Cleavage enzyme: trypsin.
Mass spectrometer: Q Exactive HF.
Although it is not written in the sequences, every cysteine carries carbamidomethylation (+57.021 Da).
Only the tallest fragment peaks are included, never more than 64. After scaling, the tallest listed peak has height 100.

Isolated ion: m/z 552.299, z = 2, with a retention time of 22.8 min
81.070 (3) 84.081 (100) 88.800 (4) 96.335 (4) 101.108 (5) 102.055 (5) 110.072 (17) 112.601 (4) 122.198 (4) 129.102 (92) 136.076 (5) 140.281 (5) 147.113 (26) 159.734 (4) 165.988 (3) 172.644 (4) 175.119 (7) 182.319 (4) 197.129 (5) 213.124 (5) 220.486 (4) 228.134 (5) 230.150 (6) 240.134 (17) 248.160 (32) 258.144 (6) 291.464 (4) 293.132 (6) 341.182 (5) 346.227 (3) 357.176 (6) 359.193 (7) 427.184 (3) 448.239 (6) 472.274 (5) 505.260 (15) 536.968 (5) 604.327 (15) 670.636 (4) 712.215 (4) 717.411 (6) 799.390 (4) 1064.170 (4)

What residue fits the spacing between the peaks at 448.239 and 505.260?
Subtraction gives 57.021, which matches the residue mass of glycine (G) (57.021).

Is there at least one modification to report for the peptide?
No modifications to list.

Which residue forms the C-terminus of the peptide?
Lysine, i.e. K.

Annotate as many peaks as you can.
- y(1) +K, 147.113
- y(2) +T, 248.160
- y(4) +AE, 448.239
- y(5) +G, 505.260
- y(6) +V, 604.327
- y(7) +I, 717.411
- b(2) +KE, 258.144
- y(1)-H2O, 129.102
- b(2)-H2O, 240.134
- a(1), 101.108
- a(2), 230.150
- a(3), 359.193
- internal VGA, 228.134
- internal VGAE, 357.176
- imm. K-NH3, 84.081
- imm. E, 102.055

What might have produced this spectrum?
1) KEEIVGAETK: 99%